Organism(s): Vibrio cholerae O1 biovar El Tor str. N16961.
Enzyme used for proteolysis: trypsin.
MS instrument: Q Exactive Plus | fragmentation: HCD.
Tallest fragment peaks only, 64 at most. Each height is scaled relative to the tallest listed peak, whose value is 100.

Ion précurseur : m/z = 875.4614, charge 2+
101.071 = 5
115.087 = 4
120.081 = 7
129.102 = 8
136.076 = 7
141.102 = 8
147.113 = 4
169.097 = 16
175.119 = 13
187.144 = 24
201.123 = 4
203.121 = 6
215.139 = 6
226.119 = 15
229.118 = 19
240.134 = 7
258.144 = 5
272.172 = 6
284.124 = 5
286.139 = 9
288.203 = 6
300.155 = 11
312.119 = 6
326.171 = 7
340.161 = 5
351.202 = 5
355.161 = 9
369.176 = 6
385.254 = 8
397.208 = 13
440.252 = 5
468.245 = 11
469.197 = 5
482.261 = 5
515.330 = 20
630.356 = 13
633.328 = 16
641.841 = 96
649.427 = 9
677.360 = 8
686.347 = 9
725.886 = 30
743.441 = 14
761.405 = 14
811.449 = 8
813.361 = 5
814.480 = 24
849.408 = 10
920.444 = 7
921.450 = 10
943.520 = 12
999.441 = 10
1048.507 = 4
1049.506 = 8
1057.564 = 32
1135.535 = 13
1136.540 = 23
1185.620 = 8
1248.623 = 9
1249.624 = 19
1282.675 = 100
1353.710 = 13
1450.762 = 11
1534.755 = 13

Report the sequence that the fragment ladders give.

The 2+ precursor ion, m/z 875.4614, has neutral mass 1748.908 Da.

The y series is read from the C-terminus and starts from water plus a proton (19.018):
y1 175.119: +156.101 = R
y2 288.203: +113.084 = L/I
y4 515.330: +227.127 = a gap that fits A + R, or L/I + N, or Q + V (order open)
y5 630.356: +115.026 = D
y6 743.441: +113.085 = L/I
y7 814.480: +71.039 = A
y8 943.520: +129.040 = E
y9 1057.564: +114.044 = N
y10 1185.620: +128.056 = Q
y11 1282.675: +97.055 = P
y12 1353.710: +71.035 = A
y13 1450.762: +97.052 = P
Mass difference, last y ion to MH+: 299.15 = a gap that fits L/I + W (order open)

b-ion series, N-terminus onward, starting at 1.007 (a proton):
b2 229.118: +228.111 = a gap that fits D + L/I, or E + V, or M + P (order open)
b3 300.155: +71.037 = A
b4 397.208: +97.053 = P
b5 468.245: +71.037 = A

Partial sequence: <228.111>APAPQNEALD<227.127>LR. L stands for leucine or isoleucine, which have the same mass.

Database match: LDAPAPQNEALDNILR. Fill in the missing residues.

LD accounts for the 228.111 gap (calc. 228.111).
NI accounts for the 227.127 gap (calc. 227.127).
Total: 1748.906 Da calculated, 1748.908 Da from the precursor.

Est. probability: 0.99
What each peak is:
| m/z | ion |
|---|---|
| 101.071 | Q immonium |
| 141.102 | internal AP-CO |
| 169.097 | internal AP |
| 175.119 | y1 |
| 201.123 | a2 |
| 226.119 | internal PQ |
| 229.118 | b2 |
| 240.134 | internal APA |
| 284.124 | internal DAP |
| 288.203 | y2 |
| 300.155 | b3 |
| 340.161 | internal PQN |
| 355.161 | internal DAPA |
| 397.208 | b4 |
| 440.252 | a5 |
| 468.245 | b5 |
| 515.330 | y4 |
| 630.356 | y5 |
| 633.328 | y11-NH3(2+) |
| 641.841 | y11(2+) |
| 677.360 | y12(2+) |
| 725.886 | y13(2+) |
| 743.441 | y6 |
| 761.405 | y14(2+) |
| 814.480 | y7 |
| 943.520 | y8 |
| 1057.564 | y9 |
| 1185.620 | y10 |
| 1282.675 | y11 |
| 1353.710 | y12 |
| 1450.762 | y13 |